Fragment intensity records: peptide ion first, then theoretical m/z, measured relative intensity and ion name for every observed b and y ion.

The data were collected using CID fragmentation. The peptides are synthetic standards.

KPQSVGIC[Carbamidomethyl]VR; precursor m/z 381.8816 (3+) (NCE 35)
137.597 1 y2^2
175.119 64 y1
217.613 114 y3^2
226.155 41 b2
270.661 60 b5^2
274.155 499 y4^2
274.187 499 y2
299.171 41 b6^2
302.665 184 y5^2
352.200 45 y6^2
354.214 35 b3
355.713 611 b7^2
395.716 13 y7^2
434.218 999 y3
435.729 638 b8^2
441.246 66 b4
459.745 39 y8^2
485.263 60 b9^2
508.271 5 y9^2
540.314 123 b5
547.302 49 y4
597.336 286 b6
604.324 266 y5
703.392 1 y6
710.420 62 b7
790.424 1 y7
870.450 1 b8

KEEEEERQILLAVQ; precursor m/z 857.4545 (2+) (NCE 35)
246.145 7 y2
258.145 3 b2
317.182 12 y3
387.187 2 b3
430.266 20 y4
516.230 3 b4
529.741 3 b8^2
535.322 1 y9^2
543.350 14 y5
586.283 17 b9^2
642.825 81 b10^2
645.273 12 b5
656.434 1 y6
664.364 13 y11^2
699.367 270 b11^2
734.886 636 b12^2
774.315 17 b6
784.420 999 b13^2
784.493 999 y7
793.407 10 y13^2
930.416 14 b7
940.594 17 y8
1058.475 15 b8
1069.636 21 y9
1171.559 84 b9
1198.679 10 y10
1284.643 90 b10
1327.722 7 y11
1397.727 90 b11
1456.764 9 y12
1468.764 52 b12
1567.833 22 b13
1585.807 10 y13

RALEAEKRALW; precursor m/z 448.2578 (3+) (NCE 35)
171.118 5 b3^2
205.097 155 y1
228.146 13 b2
235.640 9 b4^2
271.158 3 b5^2
273.163 1 y4^2
318.181 30 y2
335.680 21 b6^2
337.211 289 y5^2
341.230 93 b3
389.218 7 y3
401.732 30 y6^2
437.251 427 y7^2
470.272 380 b4
477.778 75 b8^2
501.772 7 y8^2
513.296 190 b9^2
541.309 134 b5
545.319 84 y4
558.314 15 y9^2
569.838 999 b10^2
593.833 30 y10^2
670.352 209 b6
673.414 97 y5
798.447 9 b7
802.457 25 y6
873.494 14 y7
954.548 1 b8
1002.537 3 y8
1115.621 1 y9

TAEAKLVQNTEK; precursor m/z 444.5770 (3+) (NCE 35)
138.581 1 y2^2
147.113 3 y1
173.092 67 b2
189.105 1 y3^2
246.127 1 y4^2
251.137 1 b5^2
276.155 1 y2
302.135 8 b3
307.679 1 b6^2
310.156 3 y5^2
357.213 7 b7^2
359.690 4 y6^2
373.172 4 b4
377.203 5 y3
416.232 65 y7^2
421.243 6 b8^2
478.264 2 b9^2
480.280 7 y8^2
491.246 13 y4
501.267 3 b5
528.788 3 b10^2
580.320 999 y10^2
593.309 6 b11^2
614.351 5 b6
615.838 80 y11^2
619.305 19 y5
713.419 4 b7
718.373 6 y6
831.457 6 y7
841.478 1 b8
955.521 1 b9
959.552 1 y8
1030.589 1 y9
1056.568 1 b10

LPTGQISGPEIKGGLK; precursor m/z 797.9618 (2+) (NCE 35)
260.197 1 y2
312.192 22 b3
317.218 15 y3
369.213 37 b4
374.240 166 y4
421.261 6 y8^2
449.771 7 y9^2
493.287 15 y10^2
497.272 174 b5
502.335 116 y5
610.356 253 b6
611.346 66 b12^2
613.859 22 y12^2
615.419 134 y6
639.856 20 b13^2
642.370 212 y13^2
668.367 24 b14^2
692.893 245 y14^2
697.388 133 b7
724.909 94 b15^2
741.420 769 y15^2
744.461 31 y7
754.409 99 b8
841.514 187 y8
851.462 10 b9
898.536 457 y9
980.505 133 b10
985.568 999 y10
1093.589 152 b11
1098.652 375 y11
1221.684 94 b12
1226.710 58 y12
1278.705 20 b13
1283.732 86 y13
1335.727 27 b14
1384.779 127 y14
1448.811 52 b15
1481.832 4 y15